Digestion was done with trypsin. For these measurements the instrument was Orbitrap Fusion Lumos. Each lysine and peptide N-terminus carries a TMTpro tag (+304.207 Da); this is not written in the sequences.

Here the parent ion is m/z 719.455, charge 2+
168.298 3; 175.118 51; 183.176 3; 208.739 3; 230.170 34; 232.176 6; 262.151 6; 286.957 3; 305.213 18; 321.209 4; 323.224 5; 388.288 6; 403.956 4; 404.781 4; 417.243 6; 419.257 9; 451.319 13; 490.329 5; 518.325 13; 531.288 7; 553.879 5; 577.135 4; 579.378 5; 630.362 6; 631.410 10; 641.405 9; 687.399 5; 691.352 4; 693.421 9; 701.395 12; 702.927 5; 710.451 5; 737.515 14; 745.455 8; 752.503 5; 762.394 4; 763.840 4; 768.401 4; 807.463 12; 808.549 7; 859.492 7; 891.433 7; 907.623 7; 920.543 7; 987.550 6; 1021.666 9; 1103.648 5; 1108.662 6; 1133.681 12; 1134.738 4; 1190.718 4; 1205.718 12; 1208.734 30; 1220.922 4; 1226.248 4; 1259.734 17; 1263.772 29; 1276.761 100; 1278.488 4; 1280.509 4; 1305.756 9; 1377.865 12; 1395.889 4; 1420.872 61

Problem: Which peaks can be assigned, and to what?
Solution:
175.118,y1
417.243,y3
531.288,y4
630.362,y5
701.395,y6
737.515,b1
808.549,b2
907.623,b3
1021.666,b4
1134.738,b5
1263.772,b6
710.451,parent-H2O++
305.213,whole tag

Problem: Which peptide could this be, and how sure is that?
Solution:
* KAVNLER | 99%